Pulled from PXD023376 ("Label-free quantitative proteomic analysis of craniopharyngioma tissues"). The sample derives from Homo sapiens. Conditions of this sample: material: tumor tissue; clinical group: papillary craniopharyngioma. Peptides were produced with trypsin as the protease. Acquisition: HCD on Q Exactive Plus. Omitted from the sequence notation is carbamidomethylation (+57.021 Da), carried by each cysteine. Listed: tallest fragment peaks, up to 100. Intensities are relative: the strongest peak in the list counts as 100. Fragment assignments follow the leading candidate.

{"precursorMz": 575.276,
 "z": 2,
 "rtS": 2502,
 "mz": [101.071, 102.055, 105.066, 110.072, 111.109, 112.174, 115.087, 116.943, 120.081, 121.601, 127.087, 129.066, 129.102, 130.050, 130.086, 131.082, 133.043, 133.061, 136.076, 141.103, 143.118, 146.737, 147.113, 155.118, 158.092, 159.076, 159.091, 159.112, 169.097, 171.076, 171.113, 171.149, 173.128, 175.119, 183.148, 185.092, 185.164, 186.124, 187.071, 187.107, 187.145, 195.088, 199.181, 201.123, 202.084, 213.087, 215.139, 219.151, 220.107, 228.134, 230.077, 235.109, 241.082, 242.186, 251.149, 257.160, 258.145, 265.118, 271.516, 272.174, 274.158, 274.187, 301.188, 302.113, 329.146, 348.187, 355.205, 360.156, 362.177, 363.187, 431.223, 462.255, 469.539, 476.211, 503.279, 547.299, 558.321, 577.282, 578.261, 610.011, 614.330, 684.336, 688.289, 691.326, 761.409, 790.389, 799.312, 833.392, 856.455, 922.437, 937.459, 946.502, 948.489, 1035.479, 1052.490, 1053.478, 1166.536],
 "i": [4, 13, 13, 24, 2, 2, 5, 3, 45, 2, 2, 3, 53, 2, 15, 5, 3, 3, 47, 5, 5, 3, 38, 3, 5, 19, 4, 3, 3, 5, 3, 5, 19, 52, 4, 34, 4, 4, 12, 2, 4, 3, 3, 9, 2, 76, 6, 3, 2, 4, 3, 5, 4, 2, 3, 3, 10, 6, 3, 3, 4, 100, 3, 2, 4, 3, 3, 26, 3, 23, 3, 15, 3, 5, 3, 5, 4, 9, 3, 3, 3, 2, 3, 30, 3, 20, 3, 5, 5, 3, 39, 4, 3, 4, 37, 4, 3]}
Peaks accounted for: 147.113: y1 +K, 363.187: y3 +SE, 462.255: y4 +V, 577.282: y5 +D, 691.326: y6 +N, 790.389: y7 +V, 937.459: y8 +F, 1052.490: y9 +D, 213.087: b2 +PD, 360.156: b3 +F, 688.289: b6 +VND, 129.102: y1-H2O, 130.086: y1-NH3, 258.145: y2-H2O, 185.092: a2, 159.112: int. VS-CO, 169.097: int. VS-H2O, 187.107: int. VS, 202.084: int. ND-CO, 230.077: int. ND, 329.146: int. VND, 476.211: int. DFVN, 102.055: imm. E, 120.081: imm. F
Top hit: PDFVNDVSEK, secure
PTMs: none
Calculated mass: 1148.5350 Da
Intensity explained: 50%
Bond coverage: 8 of 9
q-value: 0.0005
Taxon: Homo sapiens